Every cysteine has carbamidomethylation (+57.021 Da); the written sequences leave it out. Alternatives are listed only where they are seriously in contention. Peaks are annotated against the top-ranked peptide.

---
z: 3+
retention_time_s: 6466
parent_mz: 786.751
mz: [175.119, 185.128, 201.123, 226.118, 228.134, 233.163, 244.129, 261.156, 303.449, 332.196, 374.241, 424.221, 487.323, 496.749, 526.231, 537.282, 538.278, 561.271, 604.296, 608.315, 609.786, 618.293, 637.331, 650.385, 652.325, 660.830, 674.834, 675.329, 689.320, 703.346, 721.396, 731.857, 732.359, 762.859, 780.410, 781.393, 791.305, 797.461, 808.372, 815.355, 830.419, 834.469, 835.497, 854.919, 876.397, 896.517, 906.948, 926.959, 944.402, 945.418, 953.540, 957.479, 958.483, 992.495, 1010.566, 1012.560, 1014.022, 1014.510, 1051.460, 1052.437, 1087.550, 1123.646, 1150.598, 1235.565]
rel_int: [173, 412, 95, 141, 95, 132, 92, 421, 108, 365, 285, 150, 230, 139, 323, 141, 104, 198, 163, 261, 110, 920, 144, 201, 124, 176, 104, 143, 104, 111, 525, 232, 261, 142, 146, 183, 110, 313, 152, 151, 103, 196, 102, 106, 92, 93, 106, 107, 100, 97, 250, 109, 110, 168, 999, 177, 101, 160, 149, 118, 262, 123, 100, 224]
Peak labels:
y2+ +NK	261.156
y3+ +L	374.241
y4+ +L	487.323
y5+ +Y	650.385
y6+ +F	797.461
y7+ +V	896.517
y8+ +G	953.540
y9+ +G	1010.566
y10+ +I	1123.646
y16++	906.948
y17++ +T	957.479
y18++ +L	1014.022
y19++ +F	1087.550
b2+ +AI	185.128
b3+ +F	332.196
b9+	992.495
b9++	496.749
b10++ +E	561.271
b11+ +N	1235.565
b11++	618.293
b12++ +I	674.834
b13++ +G	703.346
b14++ +G	731.857
b15++ +V	781.393
b16++ +F	854.919
y2-NH3+	244.129
b11-NH3++	609.786
int(NI)	228.134
int(FYL)	424.221
b14++ 13C	732.359
Suggested sequence: AIFLTHGHDENIGGVFYLLNK
ID confidence: fairly confident
Other contenders: nothing close
Intensity explained: 59%
Backbone bonds with an ion: 15 of 20
Source protein: Ribonuclease J (rnj, A0ABN3ZBL5)
Location: 69-89
Organism: Bacillus atrophaeus
Measured neutral mass: 2357.231 Da
Stretches of unproven order: A1-I2, H6-D9, N20-K21

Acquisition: Species sampled: Bacillus atrophaeus ATCC 9372. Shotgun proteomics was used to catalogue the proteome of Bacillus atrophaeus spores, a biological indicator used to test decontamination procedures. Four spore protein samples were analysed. Protease for the digest: trypsin. Acquired on Q Exactive HF.